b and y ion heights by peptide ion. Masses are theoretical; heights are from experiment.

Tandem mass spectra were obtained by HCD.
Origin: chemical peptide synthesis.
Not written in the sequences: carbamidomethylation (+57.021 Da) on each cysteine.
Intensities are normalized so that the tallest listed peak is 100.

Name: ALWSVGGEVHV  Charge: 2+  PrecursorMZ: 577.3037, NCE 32
118.09 5 y1
185.13 32 b2
255.15 100 y2
354.21 23 y3
371.21 9 b3
540.28 12 y5
597.30 96 y6
696.37 48 y7
783.40 93 y8
969.48 36 y9

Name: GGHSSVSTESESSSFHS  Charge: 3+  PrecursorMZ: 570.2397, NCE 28
106.05 5 y1
243.11 29 y2
252.11 3 b3
326.14 3 y6²⁺
357.16 3 b8²⁺
390.18 11 y3
421.69 7 b9²⁺
426.17 5 b5
434.18 3 y8²⁺
465.20 6 b10²⁺
477.21 25 y4
498.70 3 y9²⁺
525.24 23 b6
529.72 3 b11²⁺
564.24 52 y5
573.24 3 b12²⁺
612.27 21 b7
651.27 100 y6
713.32 15 b8
780.32 28 y7
842.36 23 b9
867.35 57 y8
929.40 8 b10
996.39 7 y9
1058.44 4 b11

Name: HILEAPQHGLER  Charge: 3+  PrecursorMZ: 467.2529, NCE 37
175.12 37 y1
251.15 58 b2
304.16 7 y2
306.17 32 y5²⁺
364.23 13 b3
370.20 2 y6²⁺
417.25 9 y3
418.72 37 y7²⁺
454.24 17 y8²⁺
463.75 2 b8²⁺
474.27 100 y4
492.26 2 b9²⁺
493.28 25 b4
518.76 1 y9²⁺
564.31 53 b5
575.30 3 y10²⁺
611.33 85 y5
661.37 2 b6
739.38 21 y6
789.43 5 b7
836.44 51 y7
907.47 16 y8
1036.52 13 y9
1149.60 3 y10

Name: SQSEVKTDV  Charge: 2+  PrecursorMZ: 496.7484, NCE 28
118.09 6 y1
216.10 68 b2
233.11 5 y2
303.13 7 b3
334.16 3 y3
389.20 1 y7²⁺
432.17 2 b4
438.21 3 b8²⁺
453.23 2 y8²⁺
462.26 24 y4
531.24 1 b5
561.32 21 y5
690.37 14 y6
760.38 6 b7
777.40 100 y7
875.41 7 b8

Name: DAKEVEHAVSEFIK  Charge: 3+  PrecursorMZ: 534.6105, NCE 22
147.11 31 y1
187.07 10 b2
405.19 100 b7²⁺
407.27 7 y3
440.71 92 b8²⁺
465.76 29 y8²⁺
490.25 27 b9²⁺
530.28 16 y9²⁺
579.81 21 y10²⁺
598.28 24 b11²⁺
623.34 31 y5
644.33 64 y11²⁺
671.82 46 b12²⁺
672.32 40 b6
708.38 68 y12²⁺
722.41 67 y6
728.36 21 b13²⁺
793.45 64 y7

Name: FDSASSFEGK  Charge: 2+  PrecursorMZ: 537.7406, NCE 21
147.11 1 y1
204.13 8 y2
263.10 70 b2
333.18 3 y3
350.13 14 b3
406.69 3 y8²⁺
421.17 5 b4
464.21 1 y9²⁺
480.25 4 y4
508.20 3 b5
567.28 13 y5
595.24 1 b6
654.31 47 y6
725.35 18 y7
742.30 1 b7
812.38 100 y8
871.35 2 b8
927.41 23 y9

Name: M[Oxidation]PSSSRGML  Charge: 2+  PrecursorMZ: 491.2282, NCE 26
132.10 37 y1
245.10 57 b2
263.14 7 y2
332.13 10 b3
417.71 48 y8²⁺
425.68 27 b8²⁺
563.30 21 y5
650.33 46 y6
737.36 100 y7
834.41 75 y8

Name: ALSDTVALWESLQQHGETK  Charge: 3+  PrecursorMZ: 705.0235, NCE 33
147.11 53 y1
185.13 100 b2
248.16 23 y2
272.16 23 b3
387.19 28 b4
434.22 27 y4
514.26 17 y9²⁺
571.28 58 y5
587.30 23 b6
671.82 60 y11²⁺
699.34 37 y6
728.36 32 y12²⁺
763.88 59 y13²⁺
827.40 46 y7
921.46 29 y16²⁺
940.48 23 y8
964.97 33 y17²⁺
1027.52 74 y9
1156.56 91 y10
1342.64 72 y11
1455.72 33 y12
1526.76 23 y13

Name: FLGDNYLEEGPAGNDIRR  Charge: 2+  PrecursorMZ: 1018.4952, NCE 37
175.12 100 y1
261.16 28 b2
318.18 9 b3
331.22 4 y2
433.21 13 b4
444.30 65 y3
478.26 39 y9²⁺
542.78 19 y10²⁺
547.25 11 b5
559.33 6 y4
607.30 8 y11²⁺
663.84 11 y12²⁺
710.31 14 b6
730.40 5 y6
745.37 16 y13²⁺
802.39 77 y14²⁺
823.40 3 b7
859.91 5 y15²⁺
888.42 9 y16²⁺
898.49 10 y8
944.96 7 y17²⁺
955.51 24 y9
1084.55 13 y10
1213.59 9 y11
1326.68 4 y12
1861.87 3 b17